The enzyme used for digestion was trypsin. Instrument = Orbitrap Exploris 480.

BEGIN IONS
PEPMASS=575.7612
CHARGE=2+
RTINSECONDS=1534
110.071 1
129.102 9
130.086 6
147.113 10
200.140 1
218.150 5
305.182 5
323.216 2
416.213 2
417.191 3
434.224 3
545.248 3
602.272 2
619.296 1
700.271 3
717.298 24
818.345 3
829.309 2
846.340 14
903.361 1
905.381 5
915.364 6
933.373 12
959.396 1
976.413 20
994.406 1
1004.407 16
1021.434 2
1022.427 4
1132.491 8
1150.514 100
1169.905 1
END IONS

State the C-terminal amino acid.
Lysine (K)

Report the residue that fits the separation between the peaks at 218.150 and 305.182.
The gap comes to 87.032. The residue that fits is serine (S), residue mass 87.032.

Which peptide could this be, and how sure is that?
RMEQGDESAK 0.99

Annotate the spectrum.
y1-H2O 129.102
y1-NH3 130.086
y1 147.113
y2-H2O 200.140
y2 218.150
y3 305.182
y4-H2O 416.213
b3 417.191
y4 434.224
b4 545.248
b5 602.272
b6-NH3 700.271
b6 717.298
a7 818.345
b7-NH3 829.309
b7 846.340
a8 905.381
b8-H2O 915.364
b8 933.373
a9 976.413
y9 994.406
b9 1004.407
prec 1150.514

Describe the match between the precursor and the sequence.
The m/z calculates to 575.7615, so the error is -0.5 ppm.